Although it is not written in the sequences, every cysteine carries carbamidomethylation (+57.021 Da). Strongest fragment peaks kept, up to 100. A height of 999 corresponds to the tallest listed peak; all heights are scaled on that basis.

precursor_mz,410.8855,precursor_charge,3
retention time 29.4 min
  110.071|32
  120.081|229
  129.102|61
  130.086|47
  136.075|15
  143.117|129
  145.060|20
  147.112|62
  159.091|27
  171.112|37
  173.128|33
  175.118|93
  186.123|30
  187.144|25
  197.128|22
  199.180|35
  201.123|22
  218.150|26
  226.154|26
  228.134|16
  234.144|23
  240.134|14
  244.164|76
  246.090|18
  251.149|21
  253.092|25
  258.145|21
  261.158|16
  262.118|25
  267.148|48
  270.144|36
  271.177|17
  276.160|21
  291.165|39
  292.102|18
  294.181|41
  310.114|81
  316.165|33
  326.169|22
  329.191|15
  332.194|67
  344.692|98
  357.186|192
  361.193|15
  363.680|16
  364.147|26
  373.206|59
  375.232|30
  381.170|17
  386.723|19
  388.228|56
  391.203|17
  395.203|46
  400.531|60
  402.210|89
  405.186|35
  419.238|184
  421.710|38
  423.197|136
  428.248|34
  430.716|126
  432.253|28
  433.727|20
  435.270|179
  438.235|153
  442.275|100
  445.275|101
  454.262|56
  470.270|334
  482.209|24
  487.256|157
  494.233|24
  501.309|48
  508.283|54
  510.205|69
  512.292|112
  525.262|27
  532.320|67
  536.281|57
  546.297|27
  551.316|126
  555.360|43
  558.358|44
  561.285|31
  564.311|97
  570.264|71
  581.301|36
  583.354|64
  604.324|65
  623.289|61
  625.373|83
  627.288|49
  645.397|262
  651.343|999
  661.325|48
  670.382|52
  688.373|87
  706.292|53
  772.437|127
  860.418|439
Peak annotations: 147.11: y(1) +K; 234.14: y(2) +S; 291.17: y(3) +G; 438.24: y(4) +F; 551.32: y(5) +L; 276.16: y(5)++; 688.37: y(6) +H; 344.69: y(6)++; 402.21: y(7)++ +D; 860.42: y(8) +G; 430.72: y(8)++; 487.26: y(9)++ +L; 145.06: b(2) +SG; 258.15: b(3) +L; 428.25: b(5) +LG; 129.10: y(1)-H2O; 130.09: y(1)-NH3; 421.71: y(8)-H2O++; 240.13: b(3)-H2O; 525.26: b(6)-H2O; 310.11: internal GDH; 423.20: internal LGDH; 110.07: imm. H; 120.08: imm. F
Putative peptide: SGLLGDHLFGSK
Confidence: confident, 99%
Theoretical neutral mass: 1229.6404 Da
Precursor error: -4.7 ppm
Matched intensity: 29%
Source protein: Bifunctional lysine-specific demethylase and histidyl-hydroxylase (PPAR00522_LOCUS12460, A0A7S0V8B5)
Measured neutral mass: 1229.635 Da
Order not fixed by the main ion series: S1-G2
Looks chimeric with: RAELLSIINAK, 3+, precursor 409.92. Ions: 218.15: y(2); 332.19: y(3); 357.19: b(3); 445.28: y(4); 470.27: b(4); 558.36: y(5); 583.35: b(5); 670.38: b(6)

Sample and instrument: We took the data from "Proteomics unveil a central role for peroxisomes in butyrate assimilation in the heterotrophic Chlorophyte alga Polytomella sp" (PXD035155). Organism of origin: Polytomella sp. SAG 198.80. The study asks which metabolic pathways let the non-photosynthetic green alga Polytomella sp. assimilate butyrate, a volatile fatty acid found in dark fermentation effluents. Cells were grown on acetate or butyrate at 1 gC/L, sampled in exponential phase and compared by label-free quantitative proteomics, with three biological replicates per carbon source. Sample details: strain: SAG 198.80; material: cells; medium: HBP medium with butyrate (1 gC/L); time: exponential growth phase. Digestion: trypsin. The instrument was Q Exactive HF.